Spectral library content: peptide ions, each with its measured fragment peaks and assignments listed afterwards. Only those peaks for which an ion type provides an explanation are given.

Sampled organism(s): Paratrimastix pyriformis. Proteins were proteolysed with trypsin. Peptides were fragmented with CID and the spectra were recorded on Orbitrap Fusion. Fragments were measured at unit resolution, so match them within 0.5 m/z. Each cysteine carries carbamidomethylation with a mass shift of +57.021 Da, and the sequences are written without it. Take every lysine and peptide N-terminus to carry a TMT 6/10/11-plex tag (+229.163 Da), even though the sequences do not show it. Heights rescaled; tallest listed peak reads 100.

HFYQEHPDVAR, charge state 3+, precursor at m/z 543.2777
175.3	4	y1
279.4	8	y5 2+
345.3	29	y3
348.0	19	y6 2+
367.3	7	b1
368.3	2	b1 isotope
412.5	3	y7 2+
460.2	7	y4
461.2	2	y4 isotope
468.0	32	b5 2+
536.5	63	b6 2+
557.3	100	y5
558.5	37	y5 isotope
642.6	28	b8 2+
677.4	13	b3
692.0	7	b9 2+
694.4	15	y6
695.4	7	y6 isotope
727.7	18	b10 2+
805.4	11	b4
806.5	6	b4 isotope
823.4	7	y7
824.4	4	y7 isotope
934.4	29	b5
951.4	2	y8
1071.6	2	b6
1072.7	2	b6 isotope
Assignment confidence: 99%

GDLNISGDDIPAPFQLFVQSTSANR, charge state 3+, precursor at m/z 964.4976
360.2	4	y3
447.3	11	y4
629.5	5	b4
635.2	11	y6
636.2	4	y6 isotope
742.4	13	b5
743.5	4	b5 isotope
748.1	30	y13 2+ or b13 2+
763.3	16	y7
764.4	7	y7 isotope
829.4	5	b6
832.1	100	y15 2+
862.5	10	y8
863.6	4	y8 isotope
942.2	33	b16 2+
1009.6	14	y9
1010.5	5	y9 isotope
1015.7	8	b17 2+
1032.4	6	y19 2+
1065.0	3	b18 2+
1116.6	20	b9
1117.7	9	b9 isotope
1122.5	6	y10
1123.6	3	y10 isotope
1163.7	4	b20-H2O 2+
1172.7	4	b20 2+
1229.7	73	b10
1230.9	54	b10 isotope
1232.6	5	y11-H2O
1397.8	19	y12 or b12
1494.8	8	y13 or b13
1663.0	13	y15
1664.0	17	y15 isotope
Assignment confidence: 99%